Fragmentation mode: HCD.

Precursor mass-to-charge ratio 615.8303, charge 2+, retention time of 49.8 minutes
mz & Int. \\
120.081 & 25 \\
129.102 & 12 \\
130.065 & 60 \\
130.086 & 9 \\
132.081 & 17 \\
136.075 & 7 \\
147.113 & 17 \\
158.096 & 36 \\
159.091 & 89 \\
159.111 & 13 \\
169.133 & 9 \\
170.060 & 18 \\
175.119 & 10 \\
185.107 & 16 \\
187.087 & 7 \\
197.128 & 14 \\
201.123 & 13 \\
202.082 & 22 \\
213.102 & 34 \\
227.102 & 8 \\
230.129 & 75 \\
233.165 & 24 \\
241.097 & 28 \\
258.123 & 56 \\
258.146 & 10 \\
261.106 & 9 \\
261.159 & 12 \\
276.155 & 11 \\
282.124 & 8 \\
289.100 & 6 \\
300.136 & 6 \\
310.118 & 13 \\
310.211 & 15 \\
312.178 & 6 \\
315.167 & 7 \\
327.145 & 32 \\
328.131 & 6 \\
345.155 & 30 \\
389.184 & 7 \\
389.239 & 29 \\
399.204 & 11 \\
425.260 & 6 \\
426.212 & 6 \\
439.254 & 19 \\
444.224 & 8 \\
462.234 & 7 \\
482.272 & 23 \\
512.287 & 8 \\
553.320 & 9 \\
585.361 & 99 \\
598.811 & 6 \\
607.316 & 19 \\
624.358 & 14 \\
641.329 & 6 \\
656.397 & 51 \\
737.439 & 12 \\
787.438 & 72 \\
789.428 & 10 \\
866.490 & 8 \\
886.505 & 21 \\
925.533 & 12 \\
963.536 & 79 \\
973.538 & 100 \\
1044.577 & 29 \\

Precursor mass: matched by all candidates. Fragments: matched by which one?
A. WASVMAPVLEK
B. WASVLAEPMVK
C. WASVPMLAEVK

Candidate A.

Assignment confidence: 99%
Marked peaks:
129.102 y1-H2O
130.086 y1-NH3
147.113 y1
159.091 Imm-W
169.133 internal PV-CO
197.128 internal PV
230.129 a2
258.123 b2
258.146 y2-H2O
276.155 y2
300.136 internal MAP
310.211 internal PVL
327.145 b3-H2O
345.155 b3
389.184 internal ASVM
389.239 y3
399.204 internal VMAP
426.212 b4-H2O
439.254 internal PVLE
444.224 b4
585.361 y5
607.316 prec-NH3^2
656.397 y6
787.438 y7
886.505 y8
973.538 y9
1044.577 y10